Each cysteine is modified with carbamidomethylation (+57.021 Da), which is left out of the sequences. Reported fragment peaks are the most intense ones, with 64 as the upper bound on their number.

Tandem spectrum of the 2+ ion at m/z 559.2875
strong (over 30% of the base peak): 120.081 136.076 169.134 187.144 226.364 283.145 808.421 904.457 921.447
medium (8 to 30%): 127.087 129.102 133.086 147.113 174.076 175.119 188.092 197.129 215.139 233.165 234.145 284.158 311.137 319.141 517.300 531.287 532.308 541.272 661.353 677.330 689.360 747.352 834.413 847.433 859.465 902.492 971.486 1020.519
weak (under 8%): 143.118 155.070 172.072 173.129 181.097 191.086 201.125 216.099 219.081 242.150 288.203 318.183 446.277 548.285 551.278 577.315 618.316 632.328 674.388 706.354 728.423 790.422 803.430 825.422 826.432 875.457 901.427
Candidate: PVSGAEMGTLR (0.99)
Modifications: none
Elemental formula: C46H80N14O16S
Precursor mass error: +0.6 ppm
Intensity explained: 24%
Bond coverage: 8 of 10
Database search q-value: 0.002
Source protein: Cingulin (CGN, Q9P2M7)
Residues: 26-36
Observed mass: 1116.560 Da
Termini: one end was not made by the enzyme
Order not fixed by the main ion series: G4-A5, G8-T9
Ion assignments: y9 at 921.45, a2 at 169.13, b2 at 197.13, y10 at 1020.52, y1 at 175.12, y8 at 834.41, b3 at 284.16, y5 at 577.32, y6 at 706.35, int(SGA) at 216.10, y2 at 288.20, y4 at 446.28

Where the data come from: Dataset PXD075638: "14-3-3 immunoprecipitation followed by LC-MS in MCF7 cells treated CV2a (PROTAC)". The sample was sourced from Homo sapiens. Conditions of this sample: strain: MCF7; material: cells; extract: pan-14-3-3 immunoprecipitation. Proteolysis was carried out with trypsin. Run on Orbitrap Exploris 480, fragmented with HCD.